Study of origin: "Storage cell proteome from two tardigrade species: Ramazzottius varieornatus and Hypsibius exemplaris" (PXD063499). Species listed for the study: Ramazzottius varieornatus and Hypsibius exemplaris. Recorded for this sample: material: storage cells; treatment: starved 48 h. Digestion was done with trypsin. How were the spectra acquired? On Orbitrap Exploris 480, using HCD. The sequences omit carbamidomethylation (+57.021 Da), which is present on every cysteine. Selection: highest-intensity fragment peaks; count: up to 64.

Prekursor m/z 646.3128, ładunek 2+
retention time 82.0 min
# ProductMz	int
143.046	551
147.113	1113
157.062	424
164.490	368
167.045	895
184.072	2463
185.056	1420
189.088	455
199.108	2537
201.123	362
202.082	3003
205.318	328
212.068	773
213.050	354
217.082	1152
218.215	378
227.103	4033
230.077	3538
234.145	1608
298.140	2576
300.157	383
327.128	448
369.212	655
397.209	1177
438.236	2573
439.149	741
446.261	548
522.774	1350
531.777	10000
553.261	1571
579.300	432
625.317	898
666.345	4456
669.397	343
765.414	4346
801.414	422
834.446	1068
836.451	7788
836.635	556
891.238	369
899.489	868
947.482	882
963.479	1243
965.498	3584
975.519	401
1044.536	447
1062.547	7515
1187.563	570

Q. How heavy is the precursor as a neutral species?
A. 1290.611 Da, calculated as (m/z − 1.00728) × 2.

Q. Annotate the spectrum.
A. 147.113 -> y1 +K, 234.145 -> y2 +S, 438.236 -> y4 +GF, 553.261 -> y5 +D, 666.345 -> y6 +L, 765.414 -> y7 +V, 836.451 -> y8 +A, 965.498 -> y9 +E, 1062.547 -> y10 +P, 531.777 -> y10 2+, 230.077 -> b2 +ND, 327.128 -> b3 +P, 947.482 -> y9-H2O, 1044.536 -> y10-H2O, 522.774 -> y10-H2O 2+, 212.068 -> b2-H2O, 213.050 -> b2-NH3, 439.149 -> b4-NH3, 202.082 -> a2, 199.108 -> internal-PE-CO, 227.103 -> internal-PE, 298.140 -> internal-PEA, 300.157 -> internal-EAV, 397.209 -> internal-PEAV, 625.317 -> internal-PEAVLD

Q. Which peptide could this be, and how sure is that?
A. NDPEAVLDGFSK - almost certain